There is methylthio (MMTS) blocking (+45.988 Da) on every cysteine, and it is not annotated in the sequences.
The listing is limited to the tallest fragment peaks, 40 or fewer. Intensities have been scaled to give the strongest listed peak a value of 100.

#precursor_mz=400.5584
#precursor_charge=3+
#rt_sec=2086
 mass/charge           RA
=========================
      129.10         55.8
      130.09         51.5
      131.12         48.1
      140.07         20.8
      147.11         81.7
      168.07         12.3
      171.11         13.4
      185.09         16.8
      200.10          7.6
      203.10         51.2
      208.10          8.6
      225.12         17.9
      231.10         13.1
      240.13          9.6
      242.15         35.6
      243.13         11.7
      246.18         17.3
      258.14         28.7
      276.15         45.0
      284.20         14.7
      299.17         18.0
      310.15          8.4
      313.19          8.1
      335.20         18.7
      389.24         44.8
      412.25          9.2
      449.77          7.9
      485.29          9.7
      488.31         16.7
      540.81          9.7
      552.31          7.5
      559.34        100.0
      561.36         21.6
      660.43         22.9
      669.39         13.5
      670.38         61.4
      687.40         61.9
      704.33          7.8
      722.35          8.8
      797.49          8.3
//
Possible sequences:
1. TEATHVTTLVK [0.99]
Mods: none
Elemental formula: C52H90N14O18
Share of listed intensity explained: 36%
Backbone bonds with an ion: 7 of 10
Observed mass: 1198.653 Da
Fragment matches:
mz,ion
147.11,y(1)
129.10,y(1)-H2O
130.09,y(1)-NH3
203.10,a(2)
660.43,y(6)
561.36,y(5)
246.18,y(2)
231.10,b(2)
540.81,y(10)-H2O++
485.29,y(9)++
722.35,b(7)-H2O
310.15,int. ATH
797.49,y(7)
449.77,y(8)++

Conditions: Organism: Marchantia polymorpha. The proteins had been digested by trypsin. Spectra from Orbitrap Exploris 480, fragmentation method HCD.